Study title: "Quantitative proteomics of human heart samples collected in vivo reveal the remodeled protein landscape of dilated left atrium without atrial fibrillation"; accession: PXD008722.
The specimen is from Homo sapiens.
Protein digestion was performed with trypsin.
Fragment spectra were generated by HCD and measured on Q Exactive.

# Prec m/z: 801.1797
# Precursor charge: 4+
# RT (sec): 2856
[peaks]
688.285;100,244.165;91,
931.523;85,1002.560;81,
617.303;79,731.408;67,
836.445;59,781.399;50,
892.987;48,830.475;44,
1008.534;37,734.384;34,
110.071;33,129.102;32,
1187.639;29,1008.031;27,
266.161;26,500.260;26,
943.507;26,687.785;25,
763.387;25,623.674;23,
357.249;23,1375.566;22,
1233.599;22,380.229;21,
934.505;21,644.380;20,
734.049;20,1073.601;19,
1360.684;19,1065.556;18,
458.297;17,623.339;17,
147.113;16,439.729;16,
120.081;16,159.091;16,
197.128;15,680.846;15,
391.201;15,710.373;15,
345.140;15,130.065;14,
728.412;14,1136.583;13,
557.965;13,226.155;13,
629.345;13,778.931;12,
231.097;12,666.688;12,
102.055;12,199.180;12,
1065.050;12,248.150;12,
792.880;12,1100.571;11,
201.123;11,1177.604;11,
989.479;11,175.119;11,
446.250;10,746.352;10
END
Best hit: HKFSPPSPPGKPVVTDITENAATVSWTLPK
Confidence: 99%
Modifications: none; Calculated monoisotopic mass: 3200.6870 Da; Matched intensity: 75%; Backbone bonds with an ion: 21 of 29; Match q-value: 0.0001; Order taken from the database: H1-K2, F3-S4, P5-S7, P9-P12
Ion assignments: 102.055: immonium E, 110.071: immonium H, 120.081: immonium F, 129.102: y1-H2O, 147.113: y1, 159.091: immonium W, 197.128: int(PV), 201.123: int(VT), 226.155: y2-H2O, 231.097: int(TE), 244.165: y2, 248.150: b2-H2O, 266.161: b2, 345.140: int(TEN), 357.249: y3, 380.229: int(PPGK), 391.201: b7++, 439.729: b8++, 458.297: y4, 500.260: b4, 557.965: b16+++, 629.345: b12++, 644.380: y5, 710.373: b20+++, 728.412: b14++, 731.408: y6, 734.049: b21+++, 734.384: b21+++ M+1, 763.387: b7-H2O, 778.931: b15++, 781.399: b7, 830.475: y7, 836.445: b16++, 892.987: b17++, 931.523: y8, 934.505: b18-H2O++, 943.507: b18++, 1002.560: y9, 1008.031: b19++, 1008.534: b19++ M+1, 1065.050: b20++, 1065.556: b20++ M+1, 1073.601: y10, 1100.571: b21++, 1177.604: b23-H2O++, 1187.639: y11